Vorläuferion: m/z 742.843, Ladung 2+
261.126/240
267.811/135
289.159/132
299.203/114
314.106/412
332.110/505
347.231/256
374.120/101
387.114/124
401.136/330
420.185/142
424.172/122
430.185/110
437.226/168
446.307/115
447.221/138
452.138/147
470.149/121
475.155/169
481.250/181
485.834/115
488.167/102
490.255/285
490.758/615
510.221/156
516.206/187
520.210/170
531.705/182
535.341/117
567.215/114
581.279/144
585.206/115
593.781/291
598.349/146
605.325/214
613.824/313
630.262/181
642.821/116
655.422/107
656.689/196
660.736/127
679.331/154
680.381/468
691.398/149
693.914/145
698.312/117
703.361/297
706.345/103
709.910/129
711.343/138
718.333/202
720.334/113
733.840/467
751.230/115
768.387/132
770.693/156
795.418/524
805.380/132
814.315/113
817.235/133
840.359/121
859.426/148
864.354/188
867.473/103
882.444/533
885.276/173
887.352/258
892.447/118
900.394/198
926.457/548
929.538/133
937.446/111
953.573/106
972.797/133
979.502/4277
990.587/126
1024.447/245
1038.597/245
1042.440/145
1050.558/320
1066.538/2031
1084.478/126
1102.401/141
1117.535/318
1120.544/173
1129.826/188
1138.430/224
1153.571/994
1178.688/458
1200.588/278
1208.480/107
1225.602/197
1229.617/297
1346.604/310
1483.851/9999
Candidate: DSESSPSDFSVSLK 0.90
PTMs: none; Molecular formula: C62H97N15O27; Calculated mass: 1483.6678 Da; Share of listed intensity explained: 32%; Bond coverage: 7 of 13; Taxon: Homo sapiens; Precursor neutral mass: 1483.671 Da; Residues whose order the peaks leave open: D1-E3, F9-V11, S12-K14
What each peak is:
332.110  b3
347.231  y3
401.136  b4-18
481.250  y9-18(2+)
488.167  b5-18
490.255  y9(2+)
585.206  b6-18
680.381  y6
733.840  p-18(2+)
795.418  y7
882.444  y8
979.502  y9
1066.538  y10
1138.430  b11
1153.571  y11

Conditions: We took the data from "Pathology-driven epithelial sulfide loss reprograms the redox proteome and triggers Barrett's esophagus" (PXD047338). Sample species: Homo sapiens. Recorded for this sample: material: esophageal biopsy. Enzyme: trypsin. Spectra from timsTOF Pro 2.